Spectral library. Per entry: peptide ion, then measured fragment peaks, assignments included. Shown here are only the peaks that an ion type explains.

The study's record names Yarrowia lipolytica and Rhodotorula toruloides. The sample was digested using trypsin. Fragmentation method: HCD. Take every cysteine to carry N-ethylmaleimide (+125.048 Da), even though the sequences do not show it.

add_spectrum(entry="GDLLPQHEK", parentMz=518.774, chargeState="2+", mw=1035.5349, peak_list={110.071: (0.05, "imm H"), 129.102: (0.03, "y1-H2O"), 147.112: (0.04, "y1"), 258.144: (0.07, "a3"), 267.108: (0.03, "int HE"), 286.139: (0.44, "b3"), 319.667: (0.08, "y5++"), 363.177: (0.04, "int PQH"), 371.228: (0.05, "a4"), 376.210: (0.04, "y6++"), 399.222: (0.04, "b4"), 413.215: (0.09, "y3"), 432.750: (0.05, "y7++"), 492.221: (0.05, "int PQHE"), 620.315: (0.04, "y5-H2O"), 638.325: (1.00, "y5"), 751.409: (0.15, "y6")})
Certainty: confident, 99%

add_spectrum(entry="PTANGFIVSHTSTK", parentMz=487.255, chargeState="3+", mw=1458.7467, peak_list={110.070: (0.44, "imm H"), 120.079: (0.27, "imm F"), 129.101: (0.26, "y1-H2O"), 147.111: (0.22, "y1"), 171.111: (0.32, "a2"), 199.106: (0.19, "b2"), 436.238: (0.29, "y4"), 441.210: (0.17, "b5"), 481.248: (0.30, "parent-H2O+++"), 560.280: (0.18, "a6"), 571.251: (0.19, "b6-NH3"), 573.295: (0.31, "y5"), 588.276: (0.47, "b6"), 595.810: (0.24, "y11++"), 631.324: (0.32, "y12++"), 660.333: (0.98, "y6"), 681.853: (0.48, "y13++"), 701.360: (0.17, "b7"), 759.396: (1.00, "y7"), 872.481: (0.43, "y8")})
Certainty: confident, 99%